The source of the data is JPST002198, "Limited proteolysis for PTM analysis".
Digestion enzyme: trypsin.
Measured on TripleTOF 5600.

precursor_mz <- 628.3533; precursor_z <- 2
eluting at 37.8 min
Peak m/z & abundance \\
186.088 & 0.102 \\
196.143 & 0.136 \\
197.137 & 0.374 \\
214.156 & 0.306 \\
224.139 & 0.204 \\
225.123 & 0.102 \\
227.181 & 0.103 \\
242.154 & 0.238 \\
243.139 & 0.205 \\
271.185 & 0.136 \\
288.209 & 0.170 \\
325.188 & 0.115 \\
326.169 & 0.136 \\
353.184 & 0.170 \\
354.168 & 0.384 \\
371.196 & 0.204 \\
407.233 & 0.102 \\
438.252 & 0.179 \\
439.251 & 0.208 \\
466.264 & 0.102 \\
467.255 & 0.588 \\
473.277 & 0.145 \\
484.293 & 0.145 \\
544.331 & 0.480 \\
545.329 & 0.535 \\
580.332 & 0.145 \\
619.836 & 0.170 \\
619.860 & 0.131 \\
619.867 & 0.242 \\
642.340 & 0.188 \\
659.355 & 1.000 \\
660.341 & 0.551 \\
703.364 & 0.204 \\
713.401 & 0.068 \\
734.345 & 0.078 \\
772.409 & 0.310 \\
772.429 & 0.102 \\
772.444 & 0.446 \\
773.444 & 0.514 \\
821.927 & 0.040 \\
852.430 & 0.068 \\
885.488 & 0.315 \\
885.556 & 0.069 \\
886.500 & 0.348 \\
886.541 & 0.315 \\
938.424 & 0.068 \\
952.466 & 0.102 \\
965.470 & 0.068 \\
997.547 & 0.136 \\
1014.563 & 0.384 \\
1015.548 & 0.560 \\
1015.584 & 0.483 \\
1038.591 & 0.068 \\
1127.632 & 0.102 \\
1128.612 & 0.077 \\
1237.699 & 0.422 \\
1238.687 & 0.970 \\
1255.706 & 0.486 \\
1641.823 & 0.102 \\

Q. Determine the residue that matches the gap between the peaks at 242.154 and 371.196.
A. The gap amounts to 129.042; the matching residue is glutamate (E) at residue mass 129.043.

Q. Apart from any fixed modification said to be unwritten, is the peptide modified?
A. No.

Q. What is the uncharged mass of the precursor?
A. The value is 1254.692 Da, the product of (m/z − 1.00728) and 2.

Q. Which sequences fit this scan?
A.
- QLELLDANAIR (0.99)

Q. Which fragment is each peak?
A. a(2) (214.156) | b(2)-H2O (224.139) | b(2)-NH3 (225.123) | b(2) (242.154) | y(2)-NH3 (271.185) | y(2) (288.209) | b(3)-H2O (353.184) | b(3)-NH3 (354.168) | b(3) (371.196) | b(4)-H2O (466.264) | b(4)-NH3 (467.255) | y(4) (473.277) | y(5) (544.331) | b(5)-NH3 (580.332) | p-NH3(2+) (619.836) | y(6) (659.355) | y(7) (772.429) | y(9)-NH3 (997.547) | y(9) (1014.563) | y(10) (1127.632) | p (1255.706)

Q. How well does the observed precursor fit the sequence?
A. The error is -0.9 ppm, given a calculated m/z of 628.3539.

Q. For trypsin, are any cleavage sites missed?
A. No, none.

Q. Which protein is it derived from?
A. Gamma-glutamylputrescine oxidoreductase (puuB, P37906, Escherichia coli), residues 151 to 161.